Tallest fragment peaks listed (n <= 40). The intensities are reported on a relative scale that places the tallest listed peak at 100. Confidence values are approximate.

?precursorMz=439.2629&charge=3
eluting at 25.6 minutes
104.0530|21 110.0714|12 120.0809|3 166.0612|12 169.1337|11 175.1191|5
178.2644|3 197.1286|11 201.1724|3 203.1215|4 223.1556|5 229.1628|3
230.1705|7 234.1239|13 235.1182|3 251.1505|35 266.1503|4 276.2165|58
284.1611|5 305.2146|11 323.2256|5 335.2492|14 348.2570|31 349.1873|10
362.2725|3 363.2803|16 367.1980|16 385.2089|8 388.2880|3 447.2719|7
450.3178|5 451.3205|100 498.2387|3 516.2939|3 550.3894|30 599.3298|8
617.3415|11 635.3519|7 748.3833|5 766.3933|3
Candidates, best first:
* IHPVSTMVK(tmtpro) (near certain)
Modifications: a TMTpro tag on K9; Molecular formula: C53[13C]7H103N13[15N]2O15S; Error: +1.1 ppm; Matched intensity: 56%; Bond coverage: 5 of 8; From protein: L-lactate dehydrogenase B chain (Ldhb, P16125); Residues: 271-279
Peaks accounted for: 104.05 is Imm-M, 110.07 is Imm-H, 169.13 is int(PV-CO), 197.13 is int(PV), 223.16 is a2, 235.12 is int(HP), 251.15 is b2, 266.15 is int(PVS-H2O), 284.16 is int(PVS), 305.21 is whole tag, 385.21 is int(PVST), 447.27 is b4, 451.32 is y1, 516.29 is b5-H2O, 550.39 is y2, 617.34 is b6-H2O, 635.35 is b6, 748.38 is b7-H2O, 766.39 is b7

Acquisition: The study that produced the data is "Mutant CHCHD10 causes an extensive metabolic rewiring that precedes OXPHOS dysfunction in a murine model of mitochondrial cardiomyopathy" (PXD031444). The sample under study is from Mus musculus. Sample details: material: heart. The sample was digested using trypsin. Fragmentation was carried out by HCD, with Orbitrap Fusion Lumos as the instrument.